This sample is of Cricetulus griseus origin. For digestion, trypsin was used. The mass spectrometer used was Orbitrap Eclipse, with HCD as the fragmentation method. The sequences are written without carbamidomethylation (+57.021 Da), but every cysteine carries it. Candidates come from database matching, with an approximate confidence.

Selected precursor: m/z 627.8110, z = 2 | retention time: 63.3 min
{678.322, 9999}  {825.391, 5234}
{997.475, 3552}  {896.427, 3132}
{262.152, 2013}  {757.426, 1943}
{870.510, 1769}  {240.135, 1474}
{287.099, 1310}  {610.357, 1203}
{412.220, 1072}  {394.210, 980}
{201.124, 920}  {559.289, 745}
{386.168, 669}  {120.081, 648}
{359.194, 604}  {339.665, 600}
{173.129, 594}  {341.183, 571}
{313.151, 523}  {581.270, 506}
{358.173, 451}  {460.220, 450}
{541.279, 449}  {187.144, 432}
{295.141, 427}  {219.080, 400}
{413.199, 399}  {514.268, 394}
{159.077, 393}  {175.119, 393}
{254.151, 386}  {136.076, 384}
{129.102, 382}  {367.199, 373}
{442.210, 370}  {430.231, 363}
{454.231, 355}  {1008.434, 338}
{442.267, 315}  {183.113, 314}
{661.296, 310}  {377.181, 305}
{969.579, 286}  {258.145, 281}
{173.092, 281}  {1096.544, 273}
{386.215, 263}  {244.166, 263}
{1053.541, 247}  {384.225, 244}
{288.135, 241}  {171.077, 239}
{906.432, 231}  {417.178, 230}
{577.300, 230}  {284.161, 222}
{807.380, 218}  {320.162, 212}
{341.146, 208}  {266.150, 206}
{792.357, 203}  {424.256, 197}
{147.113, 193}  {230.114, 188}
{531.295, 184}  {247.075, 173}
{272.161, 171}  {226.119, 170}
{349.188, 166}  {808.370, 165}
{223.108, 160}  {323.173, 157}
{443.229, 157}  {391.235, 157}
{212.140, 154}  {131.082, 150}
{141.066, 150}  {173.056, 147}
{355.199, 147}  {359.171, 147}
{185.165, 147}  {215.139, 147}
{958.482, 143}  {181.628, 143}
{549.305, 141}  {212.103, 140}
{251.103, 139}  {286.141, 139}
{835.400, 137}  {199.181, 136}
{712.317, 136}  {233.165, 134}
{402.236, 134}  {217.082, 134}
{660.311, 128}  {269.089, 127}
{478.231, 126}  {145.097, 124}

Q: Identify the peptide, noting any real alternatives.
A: GTVTAFPGFDSR (near certain, 99%)

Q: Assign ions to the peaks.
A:
175.119	y1
262.152	y2
377.181	y3
581.270	y5
678.322	y6
339.665	y6^2+
825.391	y7
413.199	y7^2+
896.427	y8
997.475	y9
1096.544	y10
159.077	b2
258.145	b3
359.194	b4
430.231	b5
577.300	b6
359.171	y3-18
660.311	y6-18
661.296	y6-17
807.380	y7-18
808.370	y7-17
141.066	b2-18
240.135	b3-18
341.183	b4-18
412.220	b5-18
559.289	b6-18
131.082	a2
402.236	a5
549.305	a6
145.097	int(TA-28)
173.092	int(TA)
173.129	int(TV-28)
183.113	int(TV-18)
201.124	int(TV)
254.151	int(VTA-18)
272.161	int(VTA)
320.162	int(TAF)
417.178	int(PGFD)
120.081	immonium F
Likely interfering peptide: DGNVIFPAPTPK, charge 2, m/z 628.34; its peaks: y1 147.113, b2 173.056, y2 244.166, b3 287.099, b4 386.168, y4 442.267, y6 610.357, y7 757.426, y8 870.510, y9 969.579